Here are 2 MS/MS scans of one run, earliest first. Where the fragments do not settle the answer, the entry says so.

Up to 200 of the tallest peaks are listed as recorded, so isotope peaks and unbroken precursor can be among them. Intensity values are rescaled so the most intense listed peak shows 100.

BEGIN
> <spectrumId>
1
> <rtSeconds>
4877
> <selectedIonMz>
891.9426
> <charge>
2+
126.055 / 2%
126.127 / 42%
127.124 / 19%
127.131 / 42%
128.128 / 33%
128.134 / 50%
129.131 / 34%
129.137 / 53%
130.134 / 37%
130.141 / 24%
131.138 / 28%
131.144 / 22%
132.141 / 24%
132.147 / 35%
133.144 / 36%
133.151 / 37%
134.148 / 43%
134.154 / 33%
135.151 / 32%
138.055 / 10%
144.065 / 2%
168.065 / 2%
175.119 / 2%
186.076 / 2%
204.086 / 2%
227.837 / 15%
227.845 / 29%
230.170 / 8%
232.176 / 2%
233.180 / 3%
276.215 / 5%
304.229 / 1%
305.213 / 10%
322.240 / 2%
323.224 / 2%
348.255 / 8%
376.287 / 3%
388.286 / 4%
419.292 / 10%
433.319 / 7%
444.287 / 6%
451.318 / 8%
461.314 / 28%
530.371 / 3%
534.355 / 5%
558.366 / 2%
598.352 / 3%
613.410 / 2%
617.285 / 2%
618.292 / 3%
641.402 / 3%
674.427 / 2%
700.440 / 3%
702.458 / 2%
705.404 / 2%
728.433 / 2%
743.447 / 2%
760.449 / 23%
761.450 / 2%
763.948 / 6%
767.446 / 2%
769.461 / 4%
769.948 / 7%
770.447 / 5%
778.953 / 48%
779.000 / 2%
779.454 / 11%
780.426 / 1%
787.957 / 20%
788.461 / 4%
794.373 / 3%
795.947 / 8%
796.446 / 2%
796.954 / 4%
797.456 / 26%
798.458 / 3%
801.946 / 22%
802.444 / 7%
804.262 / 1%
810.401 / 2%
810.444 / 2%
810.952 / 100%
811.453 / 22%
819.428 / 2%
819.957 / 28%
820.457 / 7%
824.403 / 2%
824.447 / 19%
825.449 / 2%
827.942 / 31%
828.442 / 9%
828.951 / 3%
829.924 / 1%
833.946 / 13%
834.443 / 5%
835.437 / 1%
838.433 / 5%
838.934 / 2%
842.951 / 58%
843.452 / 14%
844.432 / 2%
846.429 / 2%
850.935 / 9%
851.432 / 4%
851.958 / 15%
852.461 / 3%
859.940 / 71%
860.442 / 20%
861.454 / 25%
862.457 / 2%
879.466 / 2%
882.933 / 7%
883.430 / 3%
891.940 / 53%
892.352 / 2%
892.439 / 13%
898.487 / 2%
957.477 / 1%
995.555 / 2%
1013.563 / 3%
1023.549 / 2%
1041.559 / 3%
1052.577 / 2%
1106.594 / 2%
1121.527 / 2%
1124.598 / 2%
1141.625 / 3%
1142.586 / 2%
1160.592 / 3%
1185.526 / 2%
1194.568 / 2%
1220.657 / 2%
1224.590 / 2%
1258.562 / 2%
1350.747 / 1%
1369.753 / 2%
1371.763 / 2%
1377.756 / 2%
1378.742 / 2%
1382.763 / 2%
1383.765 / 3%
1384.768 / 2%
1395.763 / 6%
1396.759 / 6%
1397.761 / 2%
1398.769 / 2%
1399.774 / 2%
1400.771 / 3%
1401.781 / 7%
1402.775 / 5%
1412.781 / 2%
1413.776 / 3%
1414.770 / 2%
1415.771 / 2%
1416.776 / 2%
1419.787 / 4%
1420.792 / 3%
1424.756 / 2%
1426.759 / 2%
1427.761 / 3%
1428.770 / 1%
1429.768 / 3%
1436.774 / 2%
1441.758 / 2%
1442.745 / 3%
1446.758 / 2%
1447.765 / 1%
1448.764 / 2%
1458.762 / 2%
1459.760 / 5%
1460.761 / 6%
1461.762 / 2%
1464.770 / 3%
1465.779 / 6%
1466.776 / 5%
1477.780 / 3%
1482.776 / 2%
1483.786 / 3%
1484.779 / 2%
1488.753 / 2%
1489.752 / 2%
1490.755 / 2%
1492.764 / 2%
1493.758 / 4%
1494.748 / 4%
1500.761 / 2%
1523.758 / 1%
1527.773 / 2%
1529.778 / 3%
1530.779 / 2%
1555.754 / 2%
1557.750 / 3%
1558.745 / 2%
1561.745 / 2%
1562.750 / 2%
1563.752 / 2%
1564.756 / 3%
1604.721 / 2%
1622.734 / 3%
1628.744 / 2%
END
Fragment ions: reporter at 126.127, reporter at 127.124, reporter at 127.131, reporter at 128.128, reporter at 128.134, reporter at 129.131, reporter at 129.137, reporter at 130.134, reporter at 130.141, reporter at 131.138, reporter at 131.144, reporter at 132.141, reporter at 132.147, reporter at 133.144, reporter at 133.151, reporter at 134.148, reporter at 134.154, reporter at 135.151, cleaved tag at 305.213, a1 at 433.319, y1 at 451.318, b1 at 461.314, a2 at 530.371, y2-CH4SO at 534.355, b2 at 558.366, y2 at 598.352, b3-CH4SO at 641.402, b3 at 705.404, b4-CH4SO at 728.433, y4-CH4SO at 760.449, y4-CH4SO iso1 at 761.450, y4 at 824.447, y4 iso1 at 825.449, precursor-H3PO4++ at 842.951, precursor-H3PO4++ iso1 at 843.452, precursor-CH4SO++ at 859.940, precursor-CH4SO++ iso1 at 860.442, b5-H3PO4 at 861.454, b5-H3PO4 iso1 at 862.457, precursor-H2O++ at 882.933, precursor-H2O++ iso1 at 883.430, precursor++ at 891.940, precursor++ iso1 at 892.439, b7-CH4SO at 1121.527, b7 at 1185.526, y8-H3PO4 at 1224.590, y8-CH4SO at 1258.562
Top hit: (+304.21)-RPM(+15.99)SS(+79.97)PEM(+15.99)K(+304.21)
Confidence: 0.70
Runners-up: (+304.21)-RPM(+15.99)S(+79.97)SPEM(+15.99)K(+304.21) (prob. 0.25)
Precursor neutral mass: 1781.871 Da

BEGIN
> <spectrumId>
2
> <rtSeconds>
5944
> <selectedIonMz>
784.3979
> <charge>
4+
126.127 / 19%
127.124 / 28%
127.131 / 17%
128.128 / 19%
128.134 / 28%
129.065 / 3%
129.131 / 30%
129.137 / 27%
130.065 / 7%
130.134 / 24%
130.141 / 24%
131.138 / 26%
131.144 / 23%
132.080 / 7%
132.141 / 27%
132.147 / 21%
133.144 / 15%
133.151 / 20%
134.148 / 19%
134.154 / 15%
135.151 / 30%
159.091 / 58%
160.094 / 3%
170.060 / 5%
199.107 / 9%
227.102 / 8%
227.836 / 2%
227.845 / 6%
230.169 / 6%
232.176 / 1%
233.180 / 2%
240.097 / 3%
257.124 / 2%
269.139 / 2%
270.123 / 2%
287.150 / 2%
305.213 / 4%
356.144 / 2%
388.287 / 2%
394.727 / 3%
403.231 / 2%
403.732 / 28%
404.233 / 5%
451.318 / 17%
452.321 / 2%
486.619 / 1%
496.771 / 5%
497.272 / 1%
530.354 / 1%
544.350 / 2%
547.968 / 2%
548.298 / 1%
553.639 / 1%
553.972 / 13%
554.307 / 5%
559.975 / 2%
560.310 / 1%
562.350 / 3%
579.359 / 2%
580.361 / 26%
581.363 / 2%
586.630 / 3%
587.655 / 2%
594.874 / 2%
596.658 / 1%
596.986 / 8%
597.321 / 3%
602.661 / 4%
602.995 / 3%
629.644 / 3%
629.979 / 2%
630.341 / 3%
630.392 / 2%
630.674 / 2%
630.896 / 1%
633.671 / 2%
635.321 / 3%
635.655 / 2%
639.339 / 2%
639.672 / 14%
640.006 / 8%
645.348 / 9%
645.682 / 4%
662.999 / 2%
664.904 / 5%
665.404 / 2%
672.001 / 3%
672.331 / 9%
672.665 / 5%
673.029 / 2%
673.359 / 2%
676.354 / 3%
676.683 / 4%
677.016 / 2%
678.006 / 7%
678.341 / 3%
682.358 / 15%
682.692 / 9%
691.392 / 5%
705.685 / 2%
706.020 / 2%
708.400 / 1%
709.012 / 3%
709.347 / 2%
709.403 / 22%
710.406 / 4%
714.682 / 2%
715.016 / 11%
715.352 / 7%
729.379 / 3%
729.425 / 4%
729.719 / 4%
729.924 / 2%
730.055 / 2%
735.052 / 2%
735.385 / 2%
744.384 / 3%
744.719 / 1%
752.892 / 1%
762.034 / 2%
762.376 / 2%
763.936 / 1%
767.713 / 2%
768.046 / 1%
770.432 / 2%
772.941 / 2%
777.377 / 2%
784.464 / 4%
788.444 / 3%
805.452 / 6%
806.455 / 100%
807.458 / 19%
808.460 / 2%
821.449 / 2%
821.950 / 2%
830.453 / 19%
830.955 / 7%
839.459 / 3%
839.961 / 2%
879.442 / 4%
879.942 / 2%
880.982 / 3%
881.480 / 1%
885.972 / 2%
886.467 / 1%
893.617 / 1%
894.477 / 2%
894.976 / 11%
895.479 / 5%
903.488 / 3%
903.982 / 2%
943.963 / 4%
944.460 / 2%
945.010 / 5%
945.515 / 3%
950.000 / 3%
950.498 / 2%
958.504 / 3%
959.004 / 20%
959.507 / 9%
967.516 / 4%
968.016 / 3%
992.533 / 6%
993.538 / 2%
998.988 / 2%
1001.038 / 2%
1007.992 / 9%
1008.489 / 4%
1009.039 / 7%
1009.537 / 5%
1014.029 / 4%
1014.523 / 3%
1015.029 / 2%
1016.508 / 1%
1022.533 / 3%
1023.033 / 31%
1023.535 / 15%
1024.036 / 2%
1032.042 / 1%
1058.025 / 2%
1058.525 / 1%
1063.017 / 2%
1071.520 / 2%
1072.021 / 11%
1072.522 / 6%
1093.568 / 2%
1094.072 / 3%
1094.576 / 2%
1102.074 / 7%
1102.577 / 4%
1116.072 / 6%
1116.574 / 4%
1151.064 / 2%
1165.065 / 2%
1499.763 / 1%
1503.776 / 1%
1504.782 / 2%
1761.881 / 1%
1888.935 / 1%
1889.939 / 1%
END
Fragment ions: reporter at 126.127, reporter at 127.124, reporter at 127.131, reporter at 128.128, reporter at 128.134, reporter at 129.131, reporter at 129.137, reporter at 130.134, reporter at 130.141, reporter at 131.138, reporter at 131.144, reporter at 132.141, reporter at 132.147, reporter at 133.144, reporter at 133.151, reporter at 134.148, reporter at 134.154, reporter at 135.151, Imm-W at 159.091, Imm-W iso1 at 160.094, int(PE-CO) at 199.107, int(PE) at 227.102, int(QQ) at 257.124, cleaved tag at 305.213, int(PEE) at 356.144, y4-H2O++ at 394.727, y4++ at 403.732, y4++ iso1 at 404.233, y1 at 451.318, y1 iso1 at 452.321, y5++ at 496.771, y5++ iso1 at 497.272, b4++ at 544.350, y2-H2O at 562.350, y2 at 580.361, y2 iso1 at 581.363, b10+++ at 586.630, b5++ at 594.874, b11+++ at 629.644, b11+++ iso1 at 629.979, b6++ at 630.392, b6++ iso1 at 630.896, b7-H3PO4++ at 664.904, b7-H3PO4++ iso1 at 665.404, b12+++ at 672.331, b12+++ iso1 at 672.665, y3-H2O at 691.392, y3 at 709.403, y3 iso1 at 710.406, b13+++ at 715.016, b13+++ iso1 at 715.352, b8-H3PO4++ at 729.425, b8-H3PO4++ iso1 at 729.924, b9-H3PO4++ at 772.941, y4-H2O at 788.444, y4 at 806.455, y4 iso1 at 807.458, y4 iso2 at 808.460, b10-H3PO4++ at 830.453, b10-H3PO4++ iso1 at 830.955, b10++ at 879.442, b10++ iso1 at 879.942, b2 at 893.617, b11-H3PO4++ at 894.976, b11-H3PO4++ iso1 at 895.479, b11++ at 943.963, b11++ iso1 at 944.460, b12-H3PO4++ at 959.004, b12-H3PO4++ iso1 at 959.507, y5 at 992.533, y5 iso1 at 993.538, b12-H2O++ at 998.988, b12++ at 1007.992, b12++ iso1 at 1008.489, b13-H3PO4++ at 1023.033, b13-H3PO4++ iso1 at 1023.535, b13-H3PO4++ iso2 at 1024.036, b13-H2O++ at 1063.017, b13++ at 1072.021, b13++ iso1 at 1072.522, b14-H3PO4++ at 1116.072, b14-H3PO4++ iso1 at 1116.574, b14++ at 1165.065
Top hit: (+304.21)-K(+304.21)RGHTAS(+79.97)ESDEQQWPEEK(+304.21)
Confidence: 0.98
Modified residues: a TMTpro tag on the N-terminus, a TMTpro tag on K1, phosphorylation on S7 and a TMTpro tag on K18 | Formula: C113[13C]21H212N31[15N]6O46P | Share of listed intensity explained: 73% | Precursor neutral mass: 3133.562 Da

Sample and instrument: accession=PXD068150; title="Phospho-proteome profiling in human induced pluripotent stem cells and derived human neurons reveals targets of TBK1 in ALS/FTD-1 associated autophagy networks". Derived from Homo sapiens. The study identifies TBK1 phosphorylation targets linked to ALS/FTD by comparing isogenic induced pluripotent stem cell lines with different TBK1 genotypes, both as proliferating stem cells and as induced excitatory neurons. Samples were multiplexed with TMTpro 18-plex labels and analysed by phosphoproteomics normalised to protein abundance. Sample details: method: TMTpro 18-plex, Orbitrap HCD MS2. The digestion used trypsin. These are HCD spectra.